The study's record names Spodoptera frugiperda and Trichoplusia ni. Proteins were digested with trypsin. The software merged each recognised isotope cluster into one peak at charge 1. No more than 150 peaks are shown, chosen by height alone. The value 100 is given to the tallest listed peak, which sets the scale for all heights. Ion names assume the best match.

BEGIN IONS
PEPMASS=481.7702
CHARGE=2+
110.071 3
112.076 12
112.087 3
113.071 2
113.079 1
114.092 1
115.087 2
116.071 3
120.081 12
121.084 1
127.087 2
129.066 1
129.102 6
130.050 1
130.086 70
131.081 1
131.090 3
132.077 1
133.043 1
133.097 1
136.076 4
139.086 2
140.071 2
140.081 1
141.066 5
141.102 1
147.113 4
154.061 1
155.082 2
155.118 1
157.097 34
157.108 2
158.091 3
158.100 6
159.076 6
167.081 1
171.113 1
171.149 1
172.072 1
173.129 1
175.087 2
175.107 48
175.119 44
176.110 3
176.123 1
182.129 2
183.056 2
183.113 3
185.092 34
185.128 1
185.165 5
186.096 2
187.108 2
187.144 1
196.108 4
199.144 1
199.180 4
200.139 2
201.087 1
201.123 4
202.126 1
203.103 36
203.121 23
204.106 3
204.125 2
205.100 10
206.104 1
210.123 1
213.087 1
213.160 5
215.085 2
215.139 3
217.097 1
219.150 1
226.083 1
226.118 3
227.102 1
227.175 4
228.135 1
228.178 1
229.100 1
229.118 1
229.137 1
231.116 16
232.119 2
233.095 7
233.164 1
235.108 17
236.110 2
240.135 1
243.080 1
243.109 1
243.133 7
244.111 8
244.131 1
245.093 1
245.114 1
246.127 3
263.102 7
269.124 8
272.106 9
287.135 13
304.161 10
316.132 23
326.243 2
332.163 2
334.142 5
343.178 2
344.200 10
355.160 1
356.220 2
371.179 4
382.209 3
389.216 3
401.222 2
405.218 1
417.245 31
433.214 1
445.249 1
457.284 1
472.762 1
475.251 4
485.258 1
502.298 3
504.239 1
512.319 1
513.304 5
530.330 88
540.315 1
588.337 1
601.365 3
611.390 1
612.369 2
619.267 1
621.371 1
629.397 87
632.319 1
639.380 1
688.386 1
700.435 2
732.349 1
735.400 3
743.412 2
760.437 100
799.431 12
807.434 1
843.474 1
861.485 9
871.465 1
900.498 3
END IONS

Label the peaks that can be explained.
ion	m/z
y(1) +R	175.119
y(2) +E	304.161
y(3) +L	417.245
y(4) +I	530.330
y(5) +V	629.397
y(6) +M	760.437
y(7) +T	861.485
b(2) +TT	203.103
b(3) +M	334.142
b(4) +V	433.214
y(1)-H2O	157.108
y(1)-NH3	158.091
y(2)-NH3	287.135
y(4)-H2O	512.319
y(4)-NH3	513.304
y(5)-H2O	611.390
y(5)-NH3	612.369
y(6)-NH3	743.412
y(7)-H2O	843.474
b(2)-H2O	185.092
b(3)-H2O	316.132
a(2)	175.107
a(4)	405.218
prec-H2O++	472.762
internal VI-CO	185.165
internal IL-CO	199.180
internal MV-CO	203.121
internal TM-CO	205.100
internal VI	213.160
internal TM-H2O	215.085
internal LE-CO	215.139
internal IL	227.175
internal MV	231.116
internal TM	233.095
internal LE	243.133
internal VIL	326.243
internal TMV	332.163
internal MVI	344.200
internal ILE	356.220
internal TMVI	445.249
internal MVIL	457.284
Imm-R-NH3	112.087
a(2) M+1	176.110
y(1) M+1	176.123
b(2)-H2O M+1	186.096
b(2) M+1	204.106
internal MV-CO M+1	204.125
internal TM-CO M+1	206.104
internal IL M+1	228.178
internal MV M+1	232.119

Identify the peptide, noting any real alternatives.
TTMVILER
Confidence in the match: confident
Next best: n/a

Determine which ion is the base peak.
m/z 760.437, ion y(6), the last 6 residues (MVILER), charge 1+.